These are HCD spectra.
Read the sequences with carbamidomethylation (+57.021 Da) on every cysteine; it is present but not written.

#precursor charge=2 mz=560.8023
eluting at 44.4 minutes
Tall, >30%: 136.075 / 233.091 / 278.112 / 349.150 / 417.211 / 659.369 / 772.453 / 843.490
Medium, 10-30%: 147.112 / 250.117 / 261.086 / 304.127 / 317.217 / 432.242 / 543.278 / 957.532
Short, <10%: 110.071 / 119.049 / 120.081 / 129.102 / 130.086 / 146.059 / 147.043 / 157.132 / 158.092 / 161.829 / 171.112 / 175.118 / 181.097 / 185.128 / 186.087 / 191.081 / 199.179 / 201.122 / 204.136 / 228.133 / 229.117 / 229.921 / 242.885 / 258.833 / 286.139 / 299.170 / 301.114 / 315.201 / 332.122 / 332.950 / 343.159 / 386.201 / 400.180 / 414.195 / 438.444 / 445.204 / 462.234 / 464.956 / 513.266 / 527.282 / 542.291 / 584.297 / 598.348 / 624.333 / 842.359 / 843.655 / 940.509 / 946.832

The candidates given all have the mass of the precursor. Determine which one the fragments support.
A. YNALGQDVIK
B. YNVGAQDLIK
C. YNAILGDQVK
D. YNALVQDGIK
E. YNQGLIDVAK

Which one? D, YNALVQDGIK.

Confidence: confident, 99%
Ions assigned: y1-H2O+ = 129.102 | y1-NH3+ = 130.086 | immonium Y = 136.075 | y1+ = 147.112 | AL-CO internal = 157.132 | NA-CO internal = 158.092 | GI internal = 171.112 | AL internal = 185.128 | NA internal = 186.087 | VQ internal = 228.133 | a2+ = 250.117 | b2-NH3+ = 261.086 | b2+ = 278.112 | DGI internal = 286.139 | NAL internal = 299.170 | QDG internal = 301.114 | y3+ = 317.217 | b3-NH3+ = 332.122 | VQD internal = 343.159 | b3+ = 349.150 | VQDG internal = 400.180 | QDGI internal = 414.195 | y4+ = 432.242 | b4-NH3+ = 445.204 | b4+ = 462.234 | y5-H2O+ = 542.291 | y5-NH3+ = 543.278 | y6+ = 659.369 | y7+ = 772.453 | y8+ = 843.490 | y9-NH3+ = 940.509 | y9+ = 957.532